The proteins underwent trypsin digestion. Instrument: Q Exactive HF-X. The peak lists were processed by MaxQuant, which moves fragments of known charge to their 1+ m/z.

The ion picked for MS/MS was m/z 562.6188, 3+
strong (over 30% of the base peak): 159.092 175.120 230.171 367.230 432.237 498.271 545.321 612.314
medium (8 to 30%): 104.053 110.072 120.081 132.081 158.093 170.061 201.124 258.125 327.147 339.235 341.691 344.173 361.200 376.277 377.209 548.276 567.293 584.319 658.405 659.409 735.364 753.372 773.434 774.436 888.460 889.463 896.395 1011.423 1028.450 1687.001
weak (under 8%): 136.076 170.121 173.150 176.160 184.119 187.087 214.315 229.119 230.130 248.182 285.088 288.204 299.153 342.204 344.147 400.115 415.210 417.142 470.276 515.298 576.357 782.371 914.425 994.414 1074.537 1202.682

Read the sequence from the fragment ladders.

The precursor is at m/z 562.6188, its charge is 3+, and its neutral mass is 1684.835 Da.

y series read C-terminus first; origin at water plus a proton (19.018):
y1 175.120: +156.102 = R
y2 361.200: +186.080 = W
y3 432.237: +71.037 = A
y4 545.321: +113.084 = L/I
y5 658.405: +113.084 = L/I
y6 773.434: +115.029 = D
y7 888.460: +115.026 = D
y8 1074.537: +186.077 = W
Final y -> MH+: 611.30 = an unassigned stretch

Stepping through the b ions from the N-terminus, beginning from a proton (1.007):
b1 367.230: +366.223 = H with the terminal +229.16
b2 498.271: +131.041 = M
b3 612.314: +114.043 = N
b? 1028.450: +416.136 = an unassigned stretch

The peptide [+229.1629]-HMNWDDLLAWR is the match, with a theoretical mass of 1684.835 Da. These steps cannot tell L from I.

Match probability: 0.99
Labelled peaks: 175.120 is y1+ | 361.200 is y2+ | 432.237 is y3+ | 545.321 is y4+ | 658.405 is y5+ | 773.434 is y6+ | 888.460 is y7+ | 1074.537 is y8+ | 367.230 is b1+ | 184.119 is b1++ | 498.271 is b2+ | 612.314 is b3+ | 1028.450 is b6+ | 158.093 is y1-NH3+ | 344.173 is y2-NH3+ | 415.210 is y3-NH3+ | 896.395 is b5-NH3+ | 1011.423 is b6-NH3+ | 339.235 is a1+ | 470.276 is a2+ | 584.319 is a3+ | 201.124 is DL-CO internal | 229.119 is DL internal | 230.130 is AW-CO internal | 258.125 is AW internal | 342.204 is DLL internal | 344.147 is DDL internal | 417.142 is WDD internal | 104.053 is M immonium | 110.072 is H immonium | 159.092 is W immonium | 230.171 is cleaved tag